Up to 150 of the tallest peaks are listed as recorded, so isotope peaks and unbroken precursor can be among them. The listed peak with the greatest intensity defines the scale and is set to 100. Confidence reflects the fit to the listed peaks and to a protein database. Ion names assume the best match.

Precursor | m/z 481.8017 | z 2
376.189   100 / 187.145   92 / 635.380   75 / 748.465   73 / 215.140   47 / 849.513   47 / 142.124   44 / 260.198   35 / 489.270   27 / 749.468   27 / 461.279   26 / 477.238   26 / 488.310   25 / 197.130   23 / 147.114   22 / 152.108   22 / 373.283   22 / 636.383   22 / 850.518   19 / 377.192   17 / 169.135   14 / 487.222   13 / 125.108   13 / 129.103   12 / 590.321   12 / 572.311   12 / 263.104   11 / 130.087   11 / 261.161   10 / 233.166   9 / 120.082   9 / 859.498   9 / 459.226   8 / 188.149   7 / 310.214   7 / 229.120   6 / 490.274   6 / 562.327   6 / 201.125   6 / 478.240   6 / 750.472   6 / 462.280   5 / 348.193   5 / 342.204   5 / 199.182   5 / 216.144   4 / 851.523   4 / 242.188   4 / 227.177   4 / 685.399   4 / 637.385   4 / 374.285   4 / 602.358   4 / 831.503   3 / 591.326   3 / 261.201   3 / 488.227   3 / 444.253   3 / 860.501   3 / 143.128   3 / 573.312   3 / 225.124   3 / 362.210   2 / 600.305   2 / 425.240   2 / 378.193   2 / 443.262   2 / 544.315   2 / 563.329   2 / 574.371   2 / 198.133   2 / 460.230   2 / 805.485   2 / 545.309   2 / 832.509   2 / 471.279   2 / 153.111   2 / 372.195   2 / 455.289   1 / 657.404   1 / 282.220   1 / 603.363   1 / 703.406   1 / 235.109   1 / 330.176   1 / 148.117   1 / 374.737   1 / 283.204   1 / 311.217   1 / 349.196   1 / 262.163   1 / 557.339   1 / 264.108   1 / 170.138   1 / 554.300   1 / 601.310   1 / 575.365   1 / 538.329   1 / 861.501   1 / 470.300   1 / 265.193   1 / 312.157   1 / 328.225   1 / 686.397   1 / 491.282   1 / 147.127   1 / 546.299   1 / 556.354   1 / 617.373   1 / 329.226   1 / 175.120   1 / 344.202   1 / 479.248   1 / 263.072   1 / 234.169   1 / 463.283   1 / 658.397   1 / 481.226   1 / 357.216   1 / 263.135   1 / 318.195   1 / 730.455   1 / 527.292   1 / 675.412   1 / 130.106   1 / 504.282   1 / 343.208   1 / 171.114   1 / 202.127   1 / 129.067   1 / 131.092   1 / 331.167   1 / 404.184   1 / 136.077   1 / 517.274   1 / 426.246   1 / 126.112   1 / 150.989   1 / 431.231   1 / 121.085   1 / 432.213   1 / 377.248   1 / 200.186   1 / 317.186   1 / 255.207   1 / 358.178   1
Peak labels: 120.082 is F immonium, 121.085 is F immonium isotope, 129.103 is y1-H2O, 130.087 is y1-NH3, 130.106 is y1-H2O isotope, 131.092 is y1-NH3 isotope, 147.114 is y1, 148.117 is y1 isotope, 187.145 is a2, 188.149 is a2 isotope, 197.130 is b2-H2O, 198.133 is b2-H2O isotope, 199.182 is internal II-CO, 200.186 is internal II-CO isotope, 201.125 is internal DI-CO, 202.127 is internal DI-CO isotope, 215.140 is b2, 216.144 is b2 isotope, 227.177 is internal II, 229.120 is internal DI, 233.166 is internal IF-CO, 234.169 is internal IF-CO isotope, 235.109 is internal FD-CO, 242.188 is y2-H2O, 260.198 is y2, 261.161 is internal IF, 261.201 is y2 isotope, 262.163 is internal IF isotope, 263.104 is internal FD, 264.108 is internal FD isotope, 310.214 is b3-H2O, 311.217 is b3-H2O isotope, 318.195 is y5++, 328.225 is b3, 342.204 is internal DII, 343.208 is internal DII isotope, 362.210 is internal TIF, 373.283 is y3, 374.285 is y3 isotope, 374.737 is y6++, 376.189 is internal IFD, 377.192 is internal IFD isotope, 378.193 is internal IFD 2nd isotope, 470.300 is y4-H2O, 471.279 is y4-NH3, 477.238 is internal TIFD, 478.240 is internal TIFD isotope, 479.248 is internal TIFD 2nd isotope, 488.310 is y4, 489.270 is internal IFDI, 490.274 is internal IFDI isotope, 491.282 is internal IFDI 2nd isotope, 562.327 is a5, 563.329 is a5 isotope, 572.311 is b5-H2O, 573.312 is b5-H2O isotope, 590.321 is b5, 591.326 is b5 isotope, 617.373 is y5-H2O, 635.380 is y5, 636.383 is y5 isotope, 637.385 is y5 2nd isotope, 675.412 is a6, 685.399 is b6-H2O, 686.397 is b6-H2O isotope, 703.406 is b6, 730.455 is y6-H2O, 748.465 is y6, 749.468 is y6 isotope, 750.472 is y6 2nd isotope, 831.503 is y7-H2O, 832.509 is y7-H2O isotope, 849.513 is y7, 850.518 is y7 isotope, 851.523 is y7 2nd isotope
Putative peptide: LTIFDIIK - 0.99
Modified residues: none; Molecular formula: C47H79N9O12; Calculated mass: 961.5848 Da; Error: +4.2 ppm; Bond coverage: 7 of 7; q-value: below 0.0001; Order not fixed by the main ion series: none

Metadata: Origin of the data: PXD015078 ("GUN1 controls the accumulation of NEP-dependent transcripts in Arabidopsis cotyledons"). This sample is of Arabidopsis thaliana origin. Proteolytic enzyme: trypsin. Spectra were acquired on Q Exactive.